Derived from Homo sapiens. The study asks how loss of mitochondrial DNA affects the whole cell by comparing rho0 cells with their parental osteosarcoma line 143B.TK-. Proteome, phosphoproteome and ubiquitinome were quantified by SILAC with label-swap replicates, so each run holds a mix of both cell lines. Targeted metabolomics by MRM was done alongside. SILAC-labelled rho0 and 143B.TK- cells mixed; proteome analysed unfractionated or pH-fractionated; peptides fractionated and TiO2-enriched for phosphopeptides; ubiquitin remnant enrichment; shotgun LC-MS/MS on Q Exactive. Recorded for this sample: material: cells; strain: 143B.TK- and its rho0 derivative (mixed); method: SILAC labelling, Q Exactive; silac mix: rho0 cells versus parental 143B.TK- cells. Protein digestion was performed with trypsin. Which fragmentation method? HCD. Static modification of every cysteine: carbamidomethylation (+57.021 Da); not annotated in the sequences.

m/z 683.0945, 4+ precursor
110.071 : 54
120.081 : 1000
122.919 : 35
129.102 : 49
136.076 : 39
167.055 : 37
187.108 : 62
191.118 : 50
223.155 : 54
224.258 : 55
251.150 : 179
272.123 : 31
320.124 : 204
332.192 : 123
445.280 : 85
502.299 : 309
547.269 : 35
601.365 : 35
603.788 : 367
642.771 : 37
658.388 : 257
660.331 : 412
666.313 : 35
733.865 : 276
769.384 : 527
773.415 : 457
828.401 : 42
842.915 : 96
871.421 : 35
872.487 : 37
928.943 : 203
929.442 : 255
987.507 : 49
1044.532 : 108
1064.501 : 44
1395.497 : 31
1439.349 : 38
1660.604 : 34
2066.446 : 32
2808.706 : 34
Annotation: {"332.192": "y3", "445.280": "y4", "502.299": "y5", "601.365": "y6", "658.388": "y7", "773.415": "y8", "872.487": "y9", "987.507": "y10", "1044.532": "y11", "251.150": "b2", "603.788": "b11 2+", "660.331": "b12 2+", "733.865": "b13 2+", "769.384": "b14 2+", "842.915": "b15 2+", "871.421": "b16 2+", "928.943": "b17 2+", "1064.501": "b20 2+", "129.102": "y1-H2O", "223.155": "a2", "272.123": "internal GDV", "320.124": "internal FGD", "110.071": "Imm-H", "120.081": "Imm-F", "929.442": "b17 2+ 13C"}
Peptide matches:
1) HLVGGERDPMNLFAFGDVDGVGINAK with an M+1 precursor: probable
Modified residues: none | Molecular formula: C120H186N34O37S | Share of listed intensity explained: 90% | Bond coverage: 14 of 25 | Stretches of unproven order: H1-L2, V3-N11, N24-K26